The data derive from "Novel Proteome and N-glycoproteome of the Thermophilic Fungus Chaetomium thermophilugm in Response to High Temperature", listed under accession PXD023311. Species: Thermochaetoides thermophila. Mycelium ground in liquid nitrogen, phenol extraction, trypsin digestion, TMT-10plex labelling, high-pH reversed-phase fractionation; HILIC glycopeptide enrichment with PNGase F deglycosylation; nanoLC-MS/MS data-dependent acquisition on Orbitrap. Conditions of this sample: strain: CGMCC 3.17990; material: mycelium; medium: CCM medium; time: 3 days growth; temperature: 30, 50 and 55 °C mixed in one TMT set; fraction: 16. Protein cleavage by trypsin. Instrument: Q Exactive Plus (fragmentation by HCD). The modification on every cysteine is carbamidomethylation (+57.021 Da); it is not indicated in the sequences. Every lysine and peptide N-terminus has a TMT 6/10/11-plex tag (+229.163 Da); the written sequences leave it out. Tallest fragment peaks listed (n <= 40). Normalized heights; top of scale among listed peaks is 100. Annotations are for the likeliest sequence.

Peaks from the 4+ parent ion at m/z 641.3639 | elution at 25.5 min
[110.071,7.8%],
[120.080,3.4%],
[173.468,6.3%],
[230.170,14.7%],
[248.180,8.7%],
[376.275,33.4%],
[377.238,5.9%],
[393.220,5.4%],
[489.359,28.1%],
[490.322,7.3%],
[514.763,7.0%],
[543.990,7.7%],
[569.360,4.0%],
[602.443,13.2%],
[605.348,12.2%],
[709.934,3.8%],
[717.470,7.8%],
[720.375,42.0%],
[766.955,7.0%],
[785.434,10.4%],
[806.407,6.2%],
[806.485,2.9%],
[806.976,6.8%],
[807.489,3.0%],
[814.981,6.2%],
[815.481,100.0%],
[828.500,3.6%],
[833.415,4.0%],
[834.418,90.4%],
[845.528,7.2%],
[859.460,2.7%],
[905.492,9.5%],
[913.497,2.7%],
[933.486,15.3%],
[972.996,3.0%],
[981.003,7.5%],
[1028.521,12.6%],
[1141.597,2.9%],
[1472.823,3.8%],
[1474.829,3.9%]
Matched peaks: 376.275 y1, 489.359 y2, 602.443 y3, 717.470 y4, 845.528 y5, 709.934 y8++, 766.955 y9++, 815.481 y10++, 543.990 y10+++, 377.238 b1, 490.322 b2, 605.348 b3, 720.375 b4, 834.418 b5, 933.486 b6, 859.460 b11++, 981.003 b13++, 828.500 y5-NH3, 806.976 y10-NH3++, 905.492 a6, 569.360 internal PNK, 785.434 internal PNKTD, 913.497 internal PNKTDQ, 120.080 immonium F, 230.170 tag ion
Candidate: FLDDNVPNKTDQDLLK
Certainty: 99%
Close rivals: none
Mods: only the fixed ones
Calculated mass: 2561.4310 Da
Precursor error: -1.7 ppm
Share of listed intensity explained: 84%
Cleavages seen: 13 of 15
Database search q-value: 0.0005
Protein: Acetyl-CoA carboxylase-like protein (CTHT_0021690, G0S3L5)
Position in protein: 886-901
Organism: Chaetomium thermophilum
Precursor neutral mass: 2561.426 Da
Order not fixed by the main ion series: K9-D11